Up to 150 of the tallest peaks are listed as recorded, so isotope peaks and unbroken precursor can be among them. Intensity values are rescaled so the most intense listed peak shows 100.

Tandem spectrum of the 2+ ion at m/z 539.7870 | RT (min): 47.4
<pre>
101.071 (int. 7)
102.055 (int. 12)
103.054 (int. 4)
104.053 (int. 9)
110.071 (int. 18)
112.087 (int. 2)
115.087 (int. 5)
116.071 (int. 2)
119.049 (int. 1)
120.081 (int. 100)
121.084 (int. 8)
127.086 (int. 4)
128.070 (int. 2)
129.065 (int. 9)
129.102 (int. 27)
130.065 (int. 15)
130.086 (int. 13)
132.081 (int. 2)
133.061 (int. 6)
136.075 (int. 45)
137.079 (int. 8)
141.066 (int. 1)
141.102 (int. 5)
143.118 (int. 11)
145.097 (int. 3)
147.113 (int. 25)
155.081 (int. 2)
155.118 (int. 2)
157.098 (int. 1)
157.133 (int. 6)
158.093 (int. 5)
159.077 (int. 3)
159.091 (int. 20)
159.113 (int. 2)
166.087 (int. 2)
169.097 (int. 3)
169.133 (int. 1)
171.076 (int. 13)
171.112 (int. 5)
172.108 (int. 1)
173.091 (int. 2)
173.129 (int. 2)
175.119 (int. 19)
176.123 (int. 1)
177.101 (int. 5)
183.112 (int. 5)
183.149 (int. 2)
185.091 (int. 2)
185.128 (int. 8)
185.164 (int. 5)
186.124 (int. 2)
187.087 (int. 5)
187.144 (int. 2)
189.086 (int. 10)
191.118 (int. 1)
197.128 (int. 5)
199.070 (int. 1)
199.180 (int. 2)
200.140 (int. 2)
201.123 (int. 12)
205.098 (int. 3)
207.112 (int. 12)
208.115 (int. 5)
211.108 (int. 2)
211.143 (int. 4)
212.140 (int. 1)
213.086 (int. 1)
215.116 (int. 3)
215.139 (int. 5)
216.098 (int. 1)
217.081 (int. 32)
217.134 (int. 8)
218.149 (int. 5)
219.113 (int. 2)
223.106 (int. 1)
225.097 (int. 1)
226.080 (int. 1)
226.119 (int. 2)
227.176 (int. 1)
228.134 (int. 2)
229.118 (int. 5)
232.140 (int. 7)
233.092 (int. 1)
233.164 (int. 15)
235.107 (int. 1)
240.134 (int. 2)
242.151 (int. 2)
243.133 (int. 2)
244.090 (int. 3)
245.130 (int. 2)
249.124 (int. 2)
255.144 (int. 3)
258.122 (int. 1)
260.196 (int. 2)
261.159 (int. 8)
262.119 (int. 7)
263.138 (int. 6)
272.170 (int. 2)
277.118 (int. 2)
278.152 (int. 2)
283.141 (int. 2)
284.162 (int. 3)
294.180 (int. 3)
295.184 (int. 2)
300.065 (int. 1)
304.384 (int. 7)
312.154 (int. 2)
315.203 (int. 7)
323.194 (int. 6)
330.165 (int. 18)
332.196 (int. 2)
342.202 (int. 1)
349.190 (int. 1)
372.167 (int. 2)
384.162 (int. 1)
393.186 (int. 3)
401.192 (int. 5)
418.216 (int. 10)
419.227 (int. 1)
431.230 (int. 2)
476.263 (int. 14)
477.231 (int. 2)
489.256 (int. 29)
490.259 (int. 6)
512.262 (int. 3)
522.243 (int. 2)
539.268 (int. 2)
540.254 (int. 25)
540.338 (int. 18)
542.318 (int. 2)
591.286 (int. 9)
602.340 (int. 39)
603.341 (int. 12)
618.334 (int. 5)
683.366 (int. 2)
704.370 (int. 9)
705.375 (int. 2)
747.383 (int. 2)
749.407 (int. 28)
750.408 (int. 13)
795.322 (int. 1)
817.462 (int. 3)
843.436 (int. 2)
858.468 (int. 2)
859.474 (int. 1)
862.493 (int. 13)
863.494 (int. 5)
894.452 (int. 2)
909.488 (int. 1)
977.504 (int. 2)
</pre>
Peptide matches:
  TDLFIAWGR | tentative, 50%
  TDIFIAWGR | tentative, 50%
Labelled peaks for the leading candidate: 120.081 [immonium F]; 602.340 [y5]; 217.081 [b2]; 489.256 [y4]; 749.407 [y6]; 159.091 [immonium W]; 175.119 [y1]; 330.165 [b3]; 233.164 [int(LF-CO)]; 862.493 [y7]; 750.408 [y6 M+1]; 201.123 [int(DL-CO)]; 603.341 [y5 M+1]; 189.086 [a2]; 418.216 [y3]; 261.159 [int(LF)]; 121.084 [immonium F M+1]; 185.128 [int(IA)]; 232.140 [y2]; 490.259 [y4 M+1]; 157.133 [int(IA-CO)]; 401.192 [y3-NH3]; 863.494 [y7 M+1]; 229.118 [int(DL)]; 158.093 [y1-NH3]; 215.116 [y2-NH3]; 477.231 [b4]; 312.154 [b3-H2O]; 245.130 [y4++]; 112.087 [immonium R-NH3]; 977.504 [y8]; 332.196 [int(FIA)]; 199.070 [b2-H2O]; 258.122 [int(AW)]; 176.123 [y1 M+1]

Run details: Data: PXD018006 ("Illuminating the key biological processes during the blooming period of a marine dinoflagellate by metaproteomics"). The sample was taken from Prorocentrum donghaiense. The sample: material: cells (field phytoplankton); setting: coastal sea, dinoflagellate bloom area; extract: tryptic peptides, high-pH reversed-phase fraction. The digestion used trypsin. These are HCD spectra acquired on Q Exactive HF.